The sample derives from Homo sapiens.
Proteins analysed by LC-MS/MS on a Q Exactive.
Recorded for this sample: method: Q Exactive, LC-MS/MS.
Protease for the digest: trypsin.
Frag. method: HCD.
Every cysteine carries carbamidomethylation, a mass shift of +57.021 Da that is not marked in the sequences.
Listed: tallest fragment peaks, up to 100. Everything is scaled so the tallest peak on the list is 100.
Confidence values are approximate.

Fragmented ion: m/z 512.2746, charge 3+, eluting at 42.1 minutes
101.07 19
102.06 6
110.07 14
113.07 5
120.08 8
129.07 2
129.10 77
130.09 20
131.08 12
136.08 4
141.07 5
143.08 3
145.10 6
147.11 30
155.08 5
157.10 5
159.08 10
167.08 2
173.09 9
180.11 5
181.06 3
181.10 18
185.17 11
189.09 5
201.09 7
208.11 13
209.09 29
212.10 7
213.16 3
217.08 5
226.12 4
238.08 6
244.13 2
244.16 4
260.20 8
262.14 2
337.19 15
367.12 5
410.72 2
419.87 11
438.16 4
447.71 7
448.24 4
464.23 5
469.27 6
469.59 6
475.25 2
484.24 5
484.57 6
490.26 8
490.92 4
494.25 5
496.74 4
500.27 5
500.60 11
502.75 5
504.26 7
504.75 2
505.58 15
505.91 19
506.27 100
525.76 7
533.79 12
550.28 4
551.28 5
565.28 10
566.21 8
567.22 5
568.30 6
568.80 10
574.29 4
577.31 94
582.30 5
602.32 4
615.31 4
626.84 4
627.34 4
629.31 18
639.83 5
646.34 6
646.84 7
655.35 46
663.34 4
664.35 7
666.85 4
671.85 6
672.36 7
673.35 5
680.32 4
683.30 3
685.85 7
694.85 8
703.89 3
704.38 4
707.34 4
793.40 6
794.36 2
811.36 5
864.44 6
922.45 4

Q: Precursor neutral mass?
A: (m/z − 1.00728) × 3 = 1533.802 Da.

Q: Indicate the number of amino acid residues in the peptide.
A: 13 residues long.

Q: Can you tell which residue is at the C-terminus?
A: That is lysine (K).

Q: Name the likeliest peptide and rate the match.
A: QPGVSEQQRHQLK
ID confidence: 0.99
Other candidates: none found

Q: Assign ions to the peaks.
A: 147.11 y1, 260.20 y2, 469.27 y7^2+, 533.79 y8^2+, 577.31 y9^2+, 626.84 y10^2+, 655.35 y11^2+, 703.89 y12^2+, 469.59 y12^3+, 226.12 b2, 694.85 b12^2+, 129.10 y1-H2O, 130.09 y1-NH3, 568.30 y9-H2O^2+, 568.80 y9-NH3^2+, 646.84 y11-NH3^2+, 208.11 b2-H2O, 209.09 b2-NH3, 496.74 b9-H2O^2+, 565.28 b10-H2O^2+, 629.31 b11-H2O^2+, 685.85 b12-H2O^2+, 101.07 a1, 506.27 precursor-H2O^3+, 155.08 PG internal, 157.10 GV internal, 189.09 SE-CO internal, 217.08 SE internal, 244.13 GVS internal, 102.06 immonium E, 110.07 immonium H, 627.34 y10^2+ isotope